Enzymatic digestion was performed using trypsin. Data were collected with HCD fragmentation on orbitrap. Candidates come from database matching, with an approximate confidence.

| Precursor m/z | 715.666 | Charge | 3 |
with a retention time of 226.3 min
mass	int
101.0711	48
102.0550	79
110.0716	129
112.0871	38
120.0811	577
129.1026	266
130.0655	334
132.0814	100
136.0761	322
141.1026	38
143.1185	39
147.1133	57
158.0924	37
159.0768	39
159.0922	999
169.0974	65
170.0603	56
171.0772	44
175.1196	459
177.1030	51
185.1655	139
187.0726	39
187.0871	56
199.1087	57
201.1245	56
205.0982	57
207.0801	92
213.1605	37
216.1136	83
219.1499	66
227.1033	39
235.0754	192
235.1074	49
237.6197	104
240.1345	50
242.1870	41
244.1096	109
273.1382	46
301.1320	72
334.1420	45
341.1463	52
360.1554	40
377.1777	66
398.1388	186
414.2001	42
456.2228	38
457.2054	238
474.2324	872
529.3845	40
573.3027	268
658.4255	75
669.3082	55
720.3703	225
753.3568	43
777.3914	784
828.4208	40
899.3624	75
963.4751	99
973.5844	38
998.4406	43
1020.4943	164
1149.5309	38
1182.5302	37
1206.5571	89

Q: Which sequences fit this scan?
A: M[Oxidation]SYLKNWGEGWGFVPSDR
ID confidence: confident

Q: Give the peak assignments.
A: [(102.0550, "E immonium"), (112.0871, "R-NH3 immonium"), (120.0811, "F immonium"), (136.0761, "Y immonium"), (158.0924, "y1-NH3"), (159.0768, "int GE-CO"), (159.0922, "W immonium"), (171.0772, "b2-CH4SO"), (175.1196, "y1"), (177.1030, "int GF-CO"), (187.0726, "int GE"), (205.0982, "int GF"), (207.0801, "a2"), (216.1136, "int WG-CO"), (235.0754, "b2"), (237.6197, "y4 2+"), (242.1870, "int LK"), (244.1096, "int WG"), (301.1320, "int NW"), (334.1420, "b3-CH4SO"), (360.1554, "y3-NH3"), (377.1777, "y3"), (398.1388, "b3"), (456.2228, "y4-H2O"), (457.2054, "y4-NH3"), (474.2324, "y4"), (573.3027, "y5"), (720.3703, "y6"), (753.3568, "b6"), (777.3914, "y7"), (963.4751, "y8"), (1020.4943, "y9"), (1149.5309, "y10"), (1182.5302, "b10"), (1206.5571, "y11")]

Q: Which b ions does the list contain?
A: b2, b3, b6 and b10.

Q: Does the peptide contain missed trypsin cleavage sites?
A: Cleavage was missed after K5, for a total of 1.

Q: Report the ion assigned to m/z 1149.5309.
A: What appears at m/z 1149.5309 is y10, namely the last 10 residues (EGWGFVPSDR), charge 1+.